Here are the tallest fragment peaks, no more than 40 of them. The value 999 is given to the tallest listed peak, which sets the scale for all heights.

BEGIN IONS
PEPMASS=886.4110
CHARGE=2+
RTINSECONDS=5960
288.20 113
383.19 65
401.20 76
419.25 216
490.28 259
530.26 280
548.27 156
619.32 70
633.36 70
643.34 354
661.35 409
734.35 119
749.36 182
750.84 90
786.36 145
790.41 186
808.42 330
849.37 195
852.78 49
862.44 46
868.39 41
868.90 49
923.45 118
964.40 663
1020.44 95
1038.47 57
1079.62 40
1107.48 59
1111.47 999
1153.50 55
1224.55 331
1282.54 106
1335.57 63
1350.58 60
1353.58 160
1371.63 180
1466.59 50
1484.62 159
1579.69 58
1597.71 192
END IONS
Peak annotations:
288.20 → y2
383.19 → b4-18
401.20 → b4
419.25 → y3
490.28 → y4
530.26 → b5-18
548.27 → b5
619.32 → y5
633.36 → a6
643.34 → b6-18
661.35 → b6
734.35 → y6
750.84 → y12^2
786.36 → y13^2
790.41 → b7-18
808.42 → b7
849.37 → y7
923.45 → b8
964.40 → y8
1038.47 → b9
1111.47 → y9
1153.50 → b10
1224.55 → y10
1282.54 → b11
1335.57 → b12-18
1353.58 → b12
1371.63 → y11
1484.62 → b13
1579.69 → b14-18
1597.71 → b14
ID: SLAEFLFDDDQ(+0.98)AMIR, probability 99%
Precursor error: -3.4 ppm | Cleavages seen: 13 of 14 | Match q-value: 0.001 | Observed mass: 1770.807 Da | Residues whose order the peaks leave open: S1-L2

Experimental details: Proteolysis: trypsin. Fragmentation: CID; instrument: LTQ Orbitrap Velos.